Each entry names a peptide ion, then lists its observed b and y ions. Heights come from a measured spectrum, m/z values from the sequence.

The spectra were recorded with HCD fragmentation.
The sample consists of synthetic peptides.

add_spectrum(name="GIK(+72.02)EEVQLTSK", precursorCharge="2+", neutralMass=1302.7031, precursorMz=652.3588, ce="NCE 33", mz=np.array([147.1128, 171.1128, 234.1448, 335.1925, 371.2289, 448.2766, 500.2715, 567.3060, 576.3351, 623.8481, 629.3141, 675.4036, 804.4462, 933.4888, 1133.6049]), intensity=np.array([21, 18, 24, 35, 34, 30, 5, 26, 26, 2, 2, 31, 62, 100, 55]), label=["y1", "b2", "y2", "y3", "b3", "y4", "b4", "y9++", "y5", "y10++", "b5", "y6", "y7", "y8", "y9"])

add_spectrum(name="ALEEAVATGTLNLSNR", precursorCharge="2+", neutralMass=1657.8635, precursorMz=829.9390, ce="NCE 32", mz=np.array([175.1190, 185.1284, 289.1619, 314.1711, 443.2137, 489.2780, 514.2507, 603.3209, 673.3572, 684.3563, 716.4050, 817.4526, 874.4741, 975.5218, 1046.5588, 1145.6273, 1216.6644, 1283.6842, 1345.7070]), intensity=np.array([100, 37, 7, 8, 15, 4, 41, 23, 1, 1, 10, 7, 43, 46, 87, 29, 5, 4, 7]), label=["y1", "b2", "y2", "b3", "b4", "y4", "b5", "y5", "y13++", "b7", "y6", "y7", "y8", "y9", "y10", "y11", "y12", "b13", "y13"])

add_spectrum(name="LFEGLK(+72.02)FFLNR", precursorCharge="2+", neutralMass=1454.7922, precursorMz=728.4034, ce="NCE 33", mz=np.array([175.1190, 261.1598, 289.1619, 390.2024, 402.2459, 447.2238, 448.7531, 505.2951, 549.3143, 560.3079, 671.8613, 696.3828, 896.4988, 907.4924, 1009.5829, 1066.6044, 1195.6470, 1342.7155]), intensity=np.array([18, 40, 18, 4, 19, 10, 4, 1, 38, 1, 1, 84, 79, 1, 21, 100, 94, 13]), label=["y1", "b2", "y2", "b3", "y3", "b4", "y6++", "y7++", "y4", "b5", "y10++", "y5", "y6", "b7", "y7", "y8", "y9", "y10"])

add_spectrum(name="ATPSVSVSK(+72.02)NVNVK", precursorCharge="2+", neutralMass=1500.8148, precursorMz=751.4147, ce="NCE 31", mz=np.array([147.1128, 173.0921, 246.1812, 270.1448, 357.1768, 360.2242, 430.7455, 456.2453, 459.2926, 465.2505, 522.2720, 543.2773, 573.3299, 573.3355, 642.3457, 665.3723, 715.8961, 729.3777, 773.4516, 860.4836, 959.5520, 1043.5367, 1046.5841, 1145.6525, 1232.6844, 1256.6481, 1329.7373]), intensity=np.array([36, 26, 14, 5, 6, 24, 1, 5, 9, 1, 2, 5, 29, 29, 2, 91, 2, 1, 24, 73, 38, 1, 100, 22, 29, 1, 21]), label=["y1", "b2", "y2", "b3", "b4", "y3", "y7++", "b5", "y4", "b9++", "b10++", "b6", "y10++", "y5", "b7", "y12++", "y13++", "b8", "y6", "y7", "y8", "b10", "y9", "y10", "y11", "b12", "y12"])